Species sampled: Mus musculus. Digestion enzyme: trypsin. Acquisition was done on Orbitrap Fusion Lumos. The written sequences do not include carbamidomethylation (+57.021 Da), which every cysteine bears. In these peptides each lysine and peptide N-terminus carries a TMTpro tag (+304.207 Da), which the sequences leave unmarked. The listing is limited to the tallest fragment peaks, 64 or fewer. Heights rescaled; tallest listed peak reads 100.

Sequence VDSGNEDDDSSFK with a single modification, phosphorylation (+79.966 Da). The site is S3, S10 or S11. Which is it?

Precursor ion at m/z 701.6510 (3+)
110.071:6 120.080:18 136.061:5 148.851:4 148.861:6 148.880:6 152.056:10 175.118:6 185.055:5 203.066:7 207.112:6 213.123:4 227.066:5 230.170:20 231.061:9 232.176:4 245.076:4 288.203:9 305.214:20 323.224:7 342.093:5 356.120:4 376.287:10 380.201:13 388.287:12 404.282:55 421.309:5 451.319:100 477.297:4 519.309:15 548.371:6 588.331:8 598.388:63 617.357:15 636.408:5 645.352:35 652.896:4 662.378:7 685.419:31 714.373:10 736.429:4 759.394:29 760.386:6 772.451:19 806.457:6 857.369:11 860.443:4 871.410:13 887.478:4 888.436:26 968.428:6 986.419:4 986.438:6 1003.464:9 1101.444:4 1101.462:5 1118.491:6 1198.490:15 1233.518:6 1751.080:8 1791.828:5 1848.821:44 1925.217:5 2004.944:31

y4 at 772.451, b5 at 857.369 and b6 at 986.419 can be matched with the modification on S3, but not with it on S10. Ion(s) y3 at 685.419, y4 at 772.451 and b5 at 857.369: match for S3, no match for S11. site: S3 | peptide: VDS[Phospho]GNEDDDSSFK.

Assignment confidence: near certain, 99%
Assigned peaks:
- immonium F, 120.080
- internal-DS-H2O, 185.055
- internal-DS, 203.066
- internal-ED-H2O, 227.066
- internal-DD, 231.061
- internal-ED, 245.076
- cleaved tag, 305.214
- a1, 376.287
- b1, 404.282
- y1, 451.319
- b2, 519.309
- b3-H3PO4, 588.331
- y2, 598.388
- b4-H3PO4, 645.352
- y3, 685.419
- b5-H3PO4, 759.394
- y4, 772.451
- b5, 857.369
- y5, 887.478
- b6-H3PO4, 888.436
- b6, 986.419
- b7-H3PO4, 1003.464
- b7, 1101.444
- b8-H3PO4, 1118.491
- b9-H3PO4, 1233.518